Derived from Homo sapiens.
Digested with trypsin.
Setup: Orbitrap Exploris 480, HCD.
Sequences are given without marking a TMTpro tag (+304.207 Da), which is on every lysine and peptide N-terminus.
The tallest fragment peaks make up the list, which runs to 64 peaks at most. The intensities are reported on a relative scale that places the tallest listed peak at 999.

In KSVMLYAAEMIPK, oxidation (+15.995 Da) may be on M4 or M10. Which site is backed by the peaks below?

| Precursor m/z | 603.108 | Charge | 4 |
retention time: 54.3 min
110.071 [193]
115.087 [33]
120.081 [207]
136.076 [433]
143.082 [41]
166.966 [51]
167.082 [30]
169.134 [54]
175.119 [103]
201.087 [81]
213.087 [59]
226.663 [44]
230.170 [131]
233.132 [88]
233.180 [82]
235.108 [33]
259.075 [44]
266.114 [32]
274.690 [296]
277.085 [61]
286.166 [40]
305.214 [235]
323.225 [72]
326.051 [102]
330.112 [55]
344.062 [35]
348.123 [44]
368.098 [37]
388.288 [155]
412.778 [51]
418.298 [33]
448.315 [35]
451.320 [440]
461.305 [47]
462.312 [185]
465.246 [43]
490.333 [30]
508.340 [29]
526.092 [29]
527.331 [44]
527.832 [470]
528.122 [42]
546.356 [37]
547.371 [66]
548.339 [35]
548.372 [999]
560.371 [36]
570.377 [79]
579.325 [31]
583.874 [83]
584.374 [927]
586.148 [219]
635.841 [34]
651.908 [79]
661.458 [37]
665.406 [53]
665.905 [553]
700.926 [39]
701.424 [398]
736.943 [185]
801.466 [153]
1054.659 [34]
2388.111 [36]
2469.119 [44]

M10 accounts for b4^2+ at 527.832, b5^2+ at 584.374 and b6^2+ at 665.905, which M4 cannot do. M10 bears the modification, and the peptide is KSVMLYAAEM[Oxidation]IPK.

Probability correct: 99%
Assigned peaks: 451.32 [y1]; 548.37 [y2]; 274.69 [y2^2+]; 661.46 [y3]; 412.78 [b2^2+]; 462.31 [b3^2+]; 1054.66 [b4]; 527.83 [b4^2+]; 584.37 [b5^2+]; 665.91 [b6^2+]; 701.42 [b7^2+]; 736.94 [b8^2+]; 801.47 [b9^2+]; 115.09 [internal-AA-CO]; 143.08 [internal-AA]; 201.09 [internal-AE]; 235.11 [internal-YA]; 259.08 [internal-EM[Oxidation]-H2O]; 277.09 [internal-EM[Oxidation]]; 330.11 [internal-AEM[Oxidation]-H2O]; 348.12 [internal-AEM[Oxidation]]; 136.08 [imm. Y]; 305.21 [intact tag]